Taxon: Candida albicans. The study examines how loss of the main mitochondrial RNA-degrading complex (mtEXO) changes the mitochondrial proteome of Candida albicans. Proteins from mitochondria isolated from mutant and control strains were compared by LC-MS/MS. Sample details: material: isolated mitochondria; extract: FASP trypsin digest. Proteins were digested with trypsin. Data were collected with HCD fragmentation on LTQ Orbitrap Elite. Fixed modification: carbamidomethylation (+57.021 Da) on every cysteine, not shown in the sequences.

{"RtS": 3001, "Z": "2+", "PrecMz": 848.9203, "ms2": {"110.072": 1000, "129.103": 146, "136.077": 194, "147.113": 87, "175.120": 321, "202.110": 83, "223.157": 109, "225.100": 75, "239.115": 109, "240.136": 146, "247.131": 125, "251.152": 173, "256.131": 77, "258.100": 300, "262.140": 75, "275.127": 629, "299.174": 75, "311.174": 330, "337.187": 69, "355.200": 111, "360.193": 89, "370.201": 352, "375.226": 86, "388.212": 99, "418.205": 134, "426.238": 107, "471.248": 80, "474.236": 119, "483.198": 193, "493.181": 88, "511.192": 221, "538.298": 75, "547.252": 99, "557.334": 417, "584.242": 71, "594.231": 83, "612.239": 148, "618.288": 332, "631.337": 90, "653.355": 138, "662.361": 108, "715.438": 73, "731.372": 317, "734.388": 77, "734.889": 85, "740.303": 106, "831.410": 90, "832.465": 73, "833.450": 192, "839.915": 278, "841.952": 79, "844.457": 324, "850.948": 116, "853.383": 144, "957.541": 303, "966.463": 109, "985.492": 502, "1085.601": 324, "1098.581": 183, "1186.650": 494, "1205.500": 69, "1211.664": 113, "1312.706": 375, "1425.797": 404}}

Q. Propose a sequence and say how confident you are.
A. GGDGSHTQLLLAENER (very high, 99%)

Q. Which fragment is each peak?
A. 110.07: imm H, 175.12: y1, 225.10: internal SH, 239.12: internal HT, 418.21: y3, 483.20: a6, 493.18: b6-H2O, 511.19: b6, 547.25: y4, 584.24: a7, 594.23: b7-H2O, 612.24: b7, 618.29: y5, 653.36: y11-H2O++, 662.36: y11++, 731.37: y6, 734.39: y13++, 734.89: y13++ isotope, 740.30: b8, 839.92: parent-H2O++, 844.46: y7, 853.38: b9, 957.54: y8, 966.46: b10, 1085.60: y9, 1186.65: y10

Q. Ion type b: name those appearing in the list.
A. b6, b7, b8, b9 and b10.

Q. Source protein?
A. Vacuolar protein 8 (VAC8, Q59MN0), residues 12 to 27.

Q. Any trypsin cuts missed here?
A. There are none.

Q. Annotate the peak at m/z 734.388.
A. m/z 734.388 is assigned as y13++, that is, the last 13 residues (GSHTQLLLAENER), charge 2+.